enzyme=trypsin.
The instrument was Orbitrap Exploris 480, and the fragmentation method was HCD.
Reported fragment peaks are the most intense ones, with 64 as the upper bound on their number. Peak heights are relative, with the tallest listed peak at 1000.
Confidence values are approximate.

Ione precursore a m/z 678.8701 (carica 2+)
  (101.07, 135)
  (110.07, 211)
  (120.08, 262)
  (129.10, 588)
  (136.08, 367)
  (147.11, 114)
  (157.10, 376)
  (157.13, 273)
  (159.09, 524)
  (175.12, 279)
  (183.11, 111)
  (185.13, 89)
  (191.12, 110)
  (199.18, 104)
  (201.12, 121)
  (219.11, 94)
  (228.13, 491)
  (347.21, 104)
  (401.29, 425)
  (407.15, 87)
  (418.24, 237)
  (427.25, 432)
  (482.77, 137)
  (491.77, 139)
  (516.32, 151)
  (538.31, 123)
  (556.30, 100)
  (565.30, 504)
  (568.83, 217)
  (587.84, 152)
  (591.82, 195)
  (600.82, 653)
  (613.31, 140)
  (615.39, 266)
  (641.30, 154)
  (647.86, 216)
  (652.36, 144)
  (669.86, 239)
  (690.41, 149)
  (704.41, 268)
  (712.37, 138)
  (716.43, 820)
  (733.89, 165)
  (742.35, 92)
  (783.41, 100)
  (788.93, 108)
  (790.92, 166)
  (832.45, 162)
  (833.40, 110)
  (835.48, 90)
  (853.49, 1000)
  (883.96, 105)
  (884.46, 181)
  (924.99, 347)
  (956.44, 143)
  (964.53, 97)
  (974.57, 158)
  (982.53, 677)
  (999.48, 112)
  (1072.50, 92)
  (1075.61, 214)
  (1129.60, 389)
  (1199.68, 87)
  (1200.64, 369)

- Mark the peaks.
  853.49: y7, 716.43: y6, 982.53: y8, 600.82: y10 2+, 129.10: a2, 565.30: y9 2+, 228.13: b3, 427.25: y7 2+, 401.29: y3, 1129.60: y9, 157.10: b2, 1200.64: y10, 175.12: y1, 615.39: y5, 120.08: Imm-F, 669.86: parent-H2O 2+, 418.24: y7-H2O 2+, 110.07: Imm-H, 591.82: b11 2+, 641.30: b6, 516.32: y4, 956.44: b9, 613.31: a6, 491.77: y8 2+, 482.77: y8-H2O 2+, 201.12: int TV, 183.11: int TV-H2O, 191.12: int AF-CO, 556.30: y9-H2O 2+, 964.53: y8-H2O, 219.11: int AF, 742.35: b7, 835.48: y7-H2O

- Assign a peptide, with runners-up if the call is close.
    GVAFEHTVDLLR (0.99)